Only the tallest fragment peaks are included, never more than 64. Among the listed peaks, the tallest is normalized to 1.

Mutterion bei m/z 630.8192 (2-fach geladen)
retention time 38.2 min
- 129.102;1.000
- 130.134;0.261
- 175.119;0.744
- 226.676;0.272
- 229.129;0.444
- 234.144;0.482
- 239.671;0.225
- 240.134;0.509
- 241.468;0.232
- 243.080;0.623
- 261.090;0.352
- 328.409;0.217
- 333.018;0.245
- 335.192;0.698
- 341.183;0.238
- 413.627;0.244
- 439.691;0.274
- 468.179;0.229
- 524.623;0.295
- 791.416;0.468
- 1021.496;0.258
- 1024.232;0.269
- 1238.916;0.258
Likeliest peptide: [Gln->pyro-Glu]-QKTEDEVLTSK
How sure: confident, 99%
Theoretical neutral mass: 1259.6245 Da
Share of listed intensity explained: 41%
Bonds covered: 5 of 10
Protein match: Telomerase RNA component interacting RNase (TRIR, Q9BQ61)
Residues: 136-146
Organism: Homo sapiens
Identified fragments: [(129.10, "y1-18"), (234.14, "y2"), (240.13, "b2"), (335.19, "y3"), (341.18, "b3"), (791.42, "y7"), (1021.50, "y9")]

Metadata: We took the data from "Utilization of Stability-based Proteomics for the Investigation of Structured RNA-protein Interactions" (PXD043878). The biological source of the sample is Homo sapiens. The sample: strain: LNCaP; material: nuclear lysate. Proteins were proteolysed with trypsin. Acquired on Orbitrap Exploris 480 with HCD.